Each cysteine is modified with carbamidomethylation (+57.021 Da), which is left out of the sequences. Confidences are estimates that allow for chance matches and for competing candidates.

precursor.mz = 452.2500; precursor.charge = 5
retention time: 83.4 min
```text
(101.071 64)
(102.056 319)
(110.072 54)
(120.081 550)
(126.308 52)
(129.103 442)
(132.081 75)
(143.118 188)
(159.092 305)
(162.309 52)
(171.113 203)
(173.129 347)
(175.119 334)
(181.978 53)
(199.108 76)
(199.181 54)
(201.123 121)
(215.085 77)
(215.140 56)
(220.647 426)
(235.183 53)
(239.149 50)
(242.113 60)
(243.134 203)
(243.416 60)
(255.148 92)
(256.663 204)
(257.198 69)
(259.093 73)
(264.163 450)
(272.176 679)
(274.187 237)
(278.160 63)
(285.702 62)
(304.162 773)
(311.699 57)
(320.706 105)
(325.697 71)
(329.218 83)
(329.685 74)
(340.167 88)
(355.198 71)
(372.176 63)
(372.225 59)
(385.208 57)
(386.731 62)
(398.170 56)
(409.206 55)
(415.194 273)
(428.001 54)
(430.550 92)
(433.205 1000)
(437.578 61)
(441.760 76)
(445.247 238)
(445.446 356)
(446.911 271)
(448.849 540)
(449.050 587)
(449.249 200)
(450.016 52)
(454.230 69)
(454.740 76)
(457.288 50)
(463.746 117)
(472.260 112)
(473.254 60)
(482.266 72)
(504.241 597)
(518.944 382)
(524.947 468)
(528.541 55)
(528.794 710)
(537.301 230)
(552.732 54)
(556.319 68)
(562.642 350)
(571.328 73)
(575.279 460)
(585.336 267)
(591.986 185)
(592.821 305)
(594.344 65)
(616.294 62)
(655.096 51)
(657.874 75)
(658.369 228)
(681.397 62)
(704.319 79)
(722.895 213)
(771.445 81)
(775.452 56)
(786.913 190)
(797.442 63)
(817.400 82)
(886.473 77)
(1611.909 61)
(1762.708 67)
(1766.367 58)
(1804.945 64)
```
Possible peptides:
  KKDLSLEEIQKKLEAAEER (90%)
Precursor error: -8.4 ppm
Neutral mass: 2256.214 Da
Order taken from the database: L4-S5, I9-Q10
Assignments: 101.071: imm Q, 102.056: imm E, 129.103: b2++, 173.129: internal-LS-CO, 175.119: y1+, 201.123: internal-LS, 215.140: internal-LE-CO, 243.134: internal-LE, 257.198: b2+, 259.093: internal-EE, 278.160: b5-NH3++, 304.162: y2+, 355.198: b3-NH3+, 372.176: internal-LEE, 372.225: b3+, 385.208: internal-LEAA, 409.206: y7++, 415.194: y3-H2O+, 433.205: y3+, 448.849: precursor-NH3^5, 449.050: precursor-NH3^5 iso1, 449.249: precursor-NH3^5 iso2, 463.746: b8-NH3++, 472.260: b8++, 473.254: y8++, 504.241: y4+, 524.947: y13+++, 537.301: y9++, 562.642: y14+++, 575.279: y5+, 585.336: b15+++, 657.874: y11++, 704.319: y6+, 786.913: y13++, 797.442: b7-NH3+, 817.400: y7+

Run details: Organism: Homo sapiens. Recorded for this sample: strain: K562; material: cytoplasmic fraction; extract: total protein; method: nanoLC-MS/MS Q Exactive Plus, data-dependent; fraction: unfractionated. Proteolysis was carried out with trypsin. Ion dissociation was performed by HCD.